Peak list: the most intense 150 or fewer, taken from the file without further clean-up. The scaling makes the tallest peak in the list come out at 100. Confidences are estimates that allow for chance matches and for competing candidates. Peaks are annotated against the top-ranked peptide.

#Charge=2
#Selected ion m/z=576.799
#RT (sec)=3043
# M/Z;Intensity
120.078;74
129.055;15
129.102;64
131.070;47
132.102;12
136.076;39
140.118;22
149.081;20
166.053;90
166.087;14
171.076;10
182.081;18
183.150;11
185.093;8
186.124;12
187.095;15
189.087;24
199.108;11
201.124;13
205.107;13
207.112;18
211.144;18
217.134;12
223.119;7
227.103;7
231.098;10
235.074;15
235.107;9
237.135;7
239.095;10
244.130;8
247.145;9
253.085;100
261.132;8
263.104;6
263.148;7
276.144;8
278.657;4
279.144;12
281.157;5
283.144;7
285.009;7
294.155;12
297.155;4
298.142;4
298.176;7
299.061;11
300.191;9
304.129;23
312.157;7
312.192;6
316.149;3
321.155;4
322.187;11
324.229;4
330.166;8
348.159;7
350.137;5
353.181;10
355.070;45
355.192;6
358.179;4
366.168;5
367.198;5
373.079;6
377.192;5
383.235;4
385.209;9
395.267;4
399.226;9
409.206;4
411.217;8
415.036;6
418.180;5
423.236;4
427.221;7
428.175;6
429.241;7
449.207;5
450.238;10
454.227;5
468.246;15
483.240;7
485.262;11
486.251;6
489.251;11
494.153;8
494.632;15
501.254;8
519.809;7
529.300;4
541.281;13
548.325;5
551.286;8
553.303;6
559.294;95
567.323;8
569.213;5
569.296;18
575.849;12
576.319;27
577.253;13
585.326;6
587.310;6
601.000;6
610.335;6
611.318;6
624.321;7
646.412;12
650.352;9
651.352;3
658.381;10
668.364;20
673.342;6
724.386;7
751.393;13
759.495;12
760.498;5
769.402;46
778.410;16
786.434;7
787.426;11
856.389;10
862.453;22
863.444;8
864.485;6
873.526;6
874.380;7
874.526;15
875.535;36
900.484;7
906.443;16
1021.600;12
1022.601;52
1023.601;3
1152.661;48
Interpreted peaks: y1 +M[Oxidation] (166.053) | y2 +S (253.085) | y3 +L (366.168) | b2 +TP (199.108) | b3 +L (312.192) | b4 +S (399.226) | b5 +S (486.251) | b6 +T (587.310) | b8 +VT (787.426) | y2-CH4SO (189.087) | y2-H2O (235.074) | y3-H2O (348.159) | y4-H2O (449.207) | b5-H2O (468.246) | b6-H2O (569.296) | b7-H2O (668.364) | b8-H2O (769.402) | int(PLS) (298.176) | int(PLSS) (385.209) | int(PLSSTV) (585.326)
Candidates: {"TPLSSTVTLSM[Oxidation]": 0.99}
Modified residues: oxidation on M11
Elemental formula: C48H85N11O19S
Cleavages seen: 8 of 10
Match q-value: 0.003
From protein: Proliferating cell nuclear antigen (PCNA, P12004)
Species: Homo sapiens
Measured neutral mass: 1151.583 Da

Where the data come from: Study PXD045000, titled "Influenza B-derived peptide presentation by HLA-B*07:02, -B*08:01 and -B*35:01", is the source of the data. Derived from Homo sapiens. The analysis was done without digesting the sample with a protease. Spectra from Q Exactive.